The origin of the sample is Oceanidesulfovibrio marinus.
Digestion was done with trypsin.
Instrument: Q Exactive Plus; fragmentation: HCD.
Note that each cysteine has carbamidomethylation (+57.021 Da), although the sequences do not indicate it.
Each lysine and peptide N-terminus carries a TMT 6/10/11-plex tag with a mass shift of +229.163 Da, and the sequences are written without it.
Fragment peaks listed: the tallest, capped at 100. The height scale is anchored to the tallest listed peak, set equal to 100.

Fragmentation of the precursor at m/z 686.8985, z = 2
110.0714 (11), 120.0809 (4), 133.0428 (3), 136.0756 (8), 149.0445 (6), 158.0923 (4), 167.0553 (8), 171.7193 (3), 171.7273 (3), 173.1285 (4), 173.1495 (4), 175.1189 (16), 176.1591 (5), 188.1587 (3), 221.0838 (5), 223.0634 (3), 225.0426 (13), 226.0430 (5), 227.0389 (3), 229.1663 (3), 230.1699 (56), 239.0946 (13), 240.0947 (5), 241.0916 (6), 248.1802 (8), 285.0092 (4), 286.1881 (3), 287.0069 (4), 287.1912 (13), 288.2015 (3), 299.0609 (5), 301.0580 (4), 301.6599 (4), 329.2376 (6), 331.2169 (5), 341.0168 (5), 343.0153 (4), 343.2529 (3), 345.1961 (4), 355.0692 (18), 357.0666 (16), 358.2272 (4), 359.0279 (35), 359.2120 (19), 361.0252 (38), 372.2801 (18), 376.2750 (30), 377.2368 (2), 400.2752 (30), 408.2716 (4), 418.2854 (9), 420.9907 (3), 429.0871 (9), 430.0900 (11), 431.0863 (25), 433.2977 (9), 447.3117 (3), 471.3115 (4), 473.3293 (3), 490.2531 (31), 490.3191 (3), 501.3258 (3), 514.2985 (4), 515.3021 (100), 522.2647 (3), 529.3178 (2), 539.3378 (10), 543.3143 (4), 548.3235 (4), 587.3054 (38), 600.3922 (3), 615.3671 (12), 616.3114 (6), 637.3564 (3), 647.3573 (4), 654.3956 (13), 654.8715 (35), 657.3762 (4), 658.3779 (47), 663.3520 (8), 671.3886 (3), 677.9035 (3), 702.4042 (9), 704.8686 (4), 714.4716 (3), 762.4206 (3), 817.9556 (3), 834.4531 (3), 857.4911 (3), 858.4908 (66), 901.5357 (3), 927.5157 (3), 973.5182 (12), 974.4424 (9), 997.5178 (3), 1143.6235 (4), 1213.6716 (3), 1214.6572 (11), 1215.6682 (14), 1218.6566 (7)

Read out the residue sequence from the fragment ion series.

The neutral mass calculated from the precursor m/z 686.8985 and charge 2+ is 1371.782 Da.

y series, read from the C-terminus, starting from water plus a proton (19.018):
y1 376.2750: +357.2572 = K(+229.16)
y2 539.3378: +163.0628 = Y
y3 702.4042: +163.0664 = Y
y(n) 858.4908: +156.0866 = a gap that may be R, or G + V (this step gives no order)
y(n) 973.5182: +115.0274 = D
Remainder from the last y ion to MH+: 399.27 = a gap that may be A + V, or G + L/I, after taking off the terminal +229.16 (this step gives no order)

b ions, from the N-terminus, starting at a proton (1.007):
b1 287.1912: +286.1839 = G with the terminal +229.16
b2 400.2752: +113.0840 = L/I
b3 515.3021: +115.0269 = D
b(n) 671.3886: +156.0865 = a gap that may be R, or G + V (this step gives no order)
b(n) 834.4531: +163.0645 = Y
b(n) 997.5178: +163.0647 = Y
The last b ion falls 357.26 short of MH+ minus water, which corresponds to K(+229.16)

From these steps alone: GLD<gap 156.0865>YYK. Leu and Ile weigh the same, so both are written L.

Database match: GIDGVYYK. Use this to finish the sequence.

GV accounts for the 156.0865 gap (calc. 156.090).
Calculated mass 1371.780 Da; observed 1371.782 Da.

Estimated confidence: 0.95
Annotated peaks: {"136.0756": "immonium Y", "230.1699": "whole tag", "287.1912": "b(1)", "372.2801": "a(2)", "376.2750": "y(1)", "400.2752": "b(2)", "515.3021": "b(3)", "539.3378": "y(2)", "671.3886": "b(5)", "702.4042": "y(3)", "834.4531": "b(6)", "858.4908": "y(5)", "973.5182": "y(6)", "997.5178": "b(7)"}